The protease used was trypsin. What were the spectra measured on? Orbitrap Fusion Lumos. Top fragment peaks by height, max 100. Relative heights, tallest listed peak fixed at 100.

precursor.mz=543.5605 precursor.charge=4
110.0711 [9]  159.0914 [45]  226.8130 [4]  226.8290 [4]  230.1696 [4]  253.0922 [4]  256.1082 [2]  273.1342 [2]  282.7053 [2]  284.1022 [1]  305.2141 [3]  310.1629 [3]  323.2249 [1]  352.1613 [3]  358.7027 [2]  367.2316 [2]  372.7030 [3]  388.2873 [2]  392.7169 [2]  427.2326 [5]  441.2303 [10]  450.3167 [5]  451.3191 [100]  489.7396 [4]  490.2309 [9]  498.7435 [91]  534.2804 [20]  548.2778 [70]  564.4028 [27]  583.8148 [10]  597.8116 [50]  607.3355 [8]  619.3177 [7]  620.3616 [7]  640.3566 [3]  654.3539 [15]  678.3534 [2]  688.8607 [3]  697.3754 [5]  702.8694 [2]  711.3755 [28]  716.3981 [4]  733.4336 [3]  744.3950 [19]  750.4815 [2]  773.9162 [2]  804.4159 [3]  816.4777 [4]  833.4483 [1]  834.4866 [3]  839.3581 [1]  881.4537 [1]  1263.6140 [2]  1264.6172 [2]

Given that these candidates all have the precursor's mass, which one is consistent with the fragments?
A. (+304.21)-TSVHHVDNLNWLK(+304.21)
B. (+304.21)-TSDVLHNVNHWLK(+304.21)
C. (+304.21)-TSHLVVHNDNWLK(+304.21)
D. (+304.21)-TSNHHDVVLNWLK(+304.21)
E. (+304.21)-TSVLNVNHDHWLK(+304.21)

D: (+304.21)-TSNHHDVVLNWLK(+304.21).

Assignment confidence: secure
What each peak is: 451.32 y1+; 498.74 b6++; 548.28 b7++; 597.81 b8++; 159.09 Imm-W; 711.38 b10++; 564.40 y2+; 744.40 b4+; 654.35 b9++; 441.23 b5++; 110.07 Imm-H; 490.23 b6-NH3++; 607.34 b3+; 489.74 b6-H2O++; 253.09 int(HD); 716.40 a4+; 305.21 cleaved tag; 372.70 b4++; 352.16 int(HDV); 804.42 b11++; 750.48 y3+; 367.23 y3-NH3++; 282.71 y2++; 881.45 b5+